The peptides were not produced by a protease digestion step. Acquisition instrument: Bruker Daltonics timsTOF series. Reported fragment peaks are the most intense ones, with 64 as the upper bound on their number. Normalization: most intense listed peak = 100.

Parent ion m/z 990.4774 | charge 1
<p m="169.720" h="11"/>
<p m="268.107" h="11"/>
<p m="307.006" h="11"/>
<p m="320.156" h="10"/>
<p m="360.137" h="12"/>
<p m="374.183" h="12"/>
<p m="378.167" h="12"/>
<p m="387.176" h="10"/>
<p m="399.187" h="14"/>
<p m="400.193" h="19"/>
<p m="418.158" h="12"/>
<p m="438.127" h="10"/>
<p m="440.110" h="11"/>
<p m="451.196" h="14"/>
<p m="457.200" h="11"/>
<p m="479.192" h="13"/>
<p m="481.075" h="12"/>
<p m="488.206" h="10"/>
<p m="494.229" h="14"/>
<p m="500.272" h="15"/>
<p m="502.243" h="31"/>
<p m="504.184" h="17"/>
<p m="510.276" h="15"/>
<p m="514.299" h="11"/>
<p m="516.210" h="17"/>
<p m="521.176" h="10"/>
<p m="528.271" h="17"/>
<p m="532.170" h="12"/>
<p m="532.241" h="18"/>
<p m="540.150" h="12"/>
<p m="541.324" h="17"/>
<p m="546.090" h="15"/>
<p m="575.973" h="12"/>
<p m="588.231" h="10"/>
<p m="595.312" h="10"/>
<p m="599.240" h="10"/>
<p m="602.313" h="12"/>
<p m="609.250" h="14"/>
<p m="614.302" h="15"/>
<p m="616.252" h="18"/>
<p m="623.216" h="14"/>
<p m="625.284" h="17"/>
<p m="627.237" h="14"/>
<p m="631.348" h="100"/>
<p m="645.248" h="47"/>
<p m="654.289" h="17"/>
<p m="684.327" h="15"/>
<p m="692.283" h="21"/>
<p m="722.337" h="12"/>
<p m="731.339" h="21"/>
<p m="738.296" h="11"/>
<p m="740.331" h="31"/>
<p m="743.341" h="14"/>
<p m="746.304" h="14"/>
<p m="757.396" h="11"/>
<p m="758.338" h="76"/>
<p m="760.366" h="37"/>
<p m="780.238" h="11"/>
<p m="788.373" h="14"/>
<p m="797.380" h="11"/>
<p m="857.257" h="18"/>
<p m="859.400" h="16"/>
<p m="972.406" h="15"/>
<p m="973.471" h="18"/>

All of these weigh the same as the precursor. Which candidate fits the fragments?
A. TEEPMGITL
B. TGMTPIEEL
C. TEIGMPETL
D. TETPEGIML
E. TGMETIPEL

A, namely TEEPMGITL. For the b and y ions, the match counts are 8 for A, 2 for B, 4 for C, 2 for D and 1 for E.

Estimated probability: 99%
Peak labels: y6 631.348; y7 760.366; b3 360.137; b4 457.200; b5 588.231; b6 645.248; b7 758.338; b8 859.400; b6-H2O 627.237; b7-H2O 740.331; p-NH3 973.471